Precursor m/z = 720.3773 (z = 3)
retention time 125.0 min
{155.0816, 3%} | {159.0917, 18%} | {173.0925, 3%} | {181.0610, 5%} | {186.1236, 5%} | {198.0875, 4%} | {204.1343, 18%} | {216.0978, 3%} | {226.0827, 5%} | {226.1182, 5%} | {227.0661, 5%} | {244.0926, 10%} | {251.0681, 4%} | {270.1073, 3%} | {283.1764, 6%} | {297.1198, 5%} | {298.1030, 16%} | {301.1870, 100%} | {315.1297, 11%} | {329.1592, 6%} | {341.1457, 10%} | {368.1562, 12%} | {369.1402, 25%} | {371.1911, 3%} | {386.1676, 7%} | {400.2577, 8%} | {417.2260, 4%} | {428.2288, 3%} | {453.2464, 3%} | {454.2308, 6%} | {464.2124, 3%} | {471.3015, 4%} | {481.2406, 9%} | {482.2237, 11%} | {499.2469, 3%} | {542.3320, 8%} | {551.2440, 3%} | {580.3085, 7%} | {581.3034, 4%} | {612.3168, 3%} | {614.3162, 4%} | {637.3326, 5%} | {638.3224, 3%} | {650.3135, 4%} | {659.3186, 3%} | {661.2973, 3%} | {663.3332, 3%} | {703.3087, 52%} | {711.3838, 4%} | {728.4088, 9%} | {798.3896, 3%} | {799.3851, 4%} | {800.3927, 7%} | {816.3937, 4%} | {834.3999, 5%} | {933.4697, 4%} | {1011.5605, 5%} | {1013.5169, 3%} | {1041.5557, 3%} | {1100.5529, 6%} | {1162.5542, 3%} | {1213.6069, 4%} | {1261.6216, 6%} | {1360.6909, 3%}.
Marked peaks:
ion	m/z
y2 +GK	204.1343
y3 +P	301.1870
y4 +V	400.2577
y6 +AA	542.3320
y7 +W	728.4088
y10 +PSV	1011.5605
b2 +QD	244.0926
b3 +A	315.1297
b4 +A	386.1676
b5 +I	499.2469
y2-H2O	186.1236
y3-H2O	283.1764
y7-NH3	711.3838
b2-H2O	226.0827
b2-NH3	227.0661
b3-H2O	297.1198
b3-NH3	298.1030
b4-H2O	368.1562
b4-NH3	369.1402
b5-H2O	481.2406
b5-NH3	482.2237
b6-H2O	580.3085
b7-H2O	637.3326
b8-H2O	800.3927
a2	216.0978
int(PG)	155.0816
int(WAA)	329.1592
int(DAAI)	371.1911
int(VWAA)	428.2288
int(GYKD)	464.2124
int(PSVWAA)	612.3168
immonium W	159.0917
Putative peptide: QDAAIVGYKDSPSVWAAVPGK
Assignment confidence: high, 99%
Modified residues: none | Molecular formula: C98H151N25O30 | Monoisotopic mass: 2158.1059 Da | Cleavages seen: 10 of 20 | From protein: Profilin-1 (PFN1, P07737) | Taxon: Homo sapiens | Precursor neutral mass: 2158.110 Da | Order not shown by the fragments: Q1-D2, V6-S11, P12-V14, G20-K21

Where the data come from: Taxonomy: Homo sapiens. The sample: material: colon mucosa biopsy (sigmoid); clinical group: ulcerative colitis (non-inflamed tissue); method: nanoLC C18, Q Exactive Plus, positive DDA, label-free. Fragmentation type: HCD.